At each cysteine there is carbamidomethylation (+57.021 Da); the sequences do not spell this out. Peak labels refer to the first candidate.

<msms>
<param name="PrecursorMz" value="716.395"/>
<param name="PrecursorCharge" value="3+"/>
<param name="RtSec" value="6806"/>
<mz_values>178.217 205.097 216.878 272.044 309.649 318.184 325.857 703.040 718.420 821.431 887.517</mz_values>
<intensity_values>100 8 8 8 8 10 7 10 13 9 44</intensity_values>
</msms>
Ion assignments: {"y8": 887.52, "b2 +GF": 205.10, "b3 +L": 318.18}
Sequences that fit:
1. GFLFGPSLAQELGLGCVLIR (prob. 0.60)

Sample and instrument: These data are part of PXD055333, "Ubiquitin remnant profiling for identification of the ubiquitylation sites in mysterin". The origin of the sample is Homo sapiens. Recorded for this sample: strain: HEK293T; material: cells; genotype: mysterin RING finger mutant (H4014N) overexpression; extract: K-ε-GG ubiquitin remnant peptide enrichment. Enzyme used for proteolysis: trypsin. Tandem mass spectra were obtained on Orbitrap Fusion Lumos by means of HCD fragmentation.